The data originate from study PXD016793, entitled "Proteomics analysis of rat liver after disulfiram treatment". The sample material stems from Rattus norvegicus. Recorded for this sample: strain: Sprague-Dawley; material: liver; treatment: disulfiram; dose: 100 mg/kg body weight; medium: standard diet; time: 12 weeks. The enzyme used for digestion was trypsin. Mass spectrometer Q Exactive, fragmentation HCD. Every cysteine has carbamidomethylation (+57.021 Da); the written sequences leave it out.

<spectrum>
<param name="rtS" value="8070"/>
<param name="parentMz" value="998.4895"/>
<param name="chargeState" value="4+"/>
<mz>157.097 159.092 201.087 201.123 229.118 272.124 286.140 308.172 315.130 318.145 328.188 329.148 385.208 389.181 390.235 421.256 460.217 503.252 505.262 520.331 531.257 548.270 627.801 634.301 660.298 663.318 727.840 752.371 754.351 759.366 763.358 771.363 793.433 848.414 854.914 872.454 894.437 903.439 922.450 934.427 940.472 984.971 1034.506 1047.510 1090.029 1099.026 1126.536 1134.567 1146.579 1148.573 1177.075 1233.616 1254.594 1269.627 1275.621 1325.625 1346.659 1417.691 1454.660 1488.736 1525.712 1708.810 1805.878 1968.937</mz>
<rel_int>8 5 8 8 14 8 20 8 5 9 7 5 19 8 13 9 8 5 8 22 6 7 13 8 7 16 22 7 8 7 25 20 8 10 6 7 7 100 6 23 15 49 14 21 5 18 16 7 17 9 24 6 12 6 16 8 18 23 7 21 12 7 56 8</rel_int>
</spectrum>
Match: LGHLVSWM(+15.99)GEQAEALGVEVYPGYAAAEVLYHEDGSVK
Probability correct: 0.99
Modifications: oxidation on M8
Molecular formula: C180H268N44O57S
Calculated mass: 3989.9146 Da
Precursor mass error: +3.6 ppm
Bonds covered: 27 of 36
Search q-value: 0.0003
Protein's organism: Rattus norvegicus
Order not fixed by the main ion series: L1-H3, V5-W7, G9-E10, G22-Y23, G34-K37
Peak assignments: 157.097 internal GV, 159.092 Imm-W, 201.087 internal AE, 201.123 internal VE-CO, 229.118 internal VE, 272.124 internal AEA, 286.140 internal GVE, 308.172 b3, 315.130 internal GEQ, 318.145 internal YPG, 328.188 internal VEV, 329.148 internal EQA, 385.208 internal AEAL, 389.181 internal PGYA, 390.235 y4, 421.256 b4, 460.217 internal PGYAA, 505.262 y5, 531.257 internal PGYAAA, 627.801 b11++, 634.301 y6, 663.318 b12++, 727.840 b13++, 763.358 b14++, 771.363 y7, 793.433 b7, 848.414 b16++, 854.914 y16++, 894.437 y17-H2O++, 903.439 y17++, 934.427 y8, 940.472 b8, 984.971 y18++, 1034.506 y19++, 1047.510 y9, 1090.029 y20-H2O++, 1099.026 y20++, 1126.536 b10, 1146.579 y10, 1177.075 y22++, 1233.616 y23++, 1254.594 b11, 1275.621 y11, 1325.625 b12, 1346.659 y12, 1417.691 y13, 1488.736 y14, 1525.712 b14, 1708.810 y16, 1805.878 y17, 1968.937 y18